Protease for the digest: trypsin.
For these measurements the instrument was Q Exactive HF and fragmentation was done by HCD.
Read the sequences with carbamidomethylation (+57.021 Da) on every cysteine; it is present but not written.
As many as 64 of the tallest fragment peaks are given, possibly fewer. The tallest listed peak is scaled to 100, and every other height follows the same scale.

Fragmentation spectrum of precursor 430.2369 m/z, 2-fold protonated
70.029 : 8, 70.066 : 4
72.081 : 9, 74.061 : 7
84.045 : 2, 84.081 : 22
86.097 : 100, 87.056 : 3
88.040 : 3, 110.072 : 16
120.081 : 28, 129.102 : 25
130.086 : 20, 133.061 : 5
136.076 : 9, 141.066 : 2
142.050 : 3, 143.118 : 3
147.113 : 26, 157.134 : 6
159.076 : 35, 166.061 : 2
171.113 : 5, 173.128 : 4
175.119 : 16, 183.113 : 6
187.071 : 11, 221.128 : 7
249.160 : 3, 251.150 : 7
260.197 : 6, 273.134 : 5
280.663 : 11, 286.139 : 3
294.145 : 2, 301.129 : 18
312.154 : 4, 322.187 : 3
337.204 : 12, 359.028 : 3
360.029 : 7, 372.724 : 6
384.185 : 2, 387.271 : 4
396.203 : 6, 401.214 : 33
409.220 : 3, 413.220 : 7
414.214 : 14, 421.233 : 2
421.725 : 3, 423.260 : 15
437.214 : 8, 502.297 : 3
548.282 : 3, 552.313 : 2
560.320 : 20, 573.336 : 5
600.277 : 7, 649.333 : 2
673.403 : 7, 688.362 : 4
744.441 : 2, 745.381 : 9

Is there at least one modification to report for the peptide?
No modifications to list.

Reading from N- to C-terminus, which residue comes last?
It is lysine (K).

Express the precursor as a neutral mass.
The expression (m/z − 1.00728) × 2 evaluates to 858.459 Da.

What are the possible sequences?
1. DAIHYLK [almost certain]

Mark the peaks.
84.081  Imm-K-NH3
86.097  Imm-L/I
88.040  a(1)
110.072  Imm-H
129.102  y(1)-H2O
130.086  y(1)-NH3
136.076  Imm-Y
147.113  y(1)
159.076  a(2)
187.071  b(2)
251.150  int(IH)
260.197  y(2)
273.134  int(HY-CO)
280.663  y(4)^2
301.129  int(HY)
322.187  int(AIH)
337.204  y(5)^2
372.724  y(6)^2
409.220  a(4)
414.214  int(IHY)
421.233  p-H2O^2
421.725  p-NH3^2
423.260  y(3)
437.214  b(4)
560.320  y(4)
600.277  b(5)
673.403  y(5)
744.441  y(6)
Probably co-isolated: LGDADLVR, charge 2, m/z 429.74; its peaks: b(2) 171.113, y(1) 175.119, b(3) 286.139, y(3) 387.271, y(4) 502.297, y(5) 573.336, y(6) 688.362, y(7) 745.381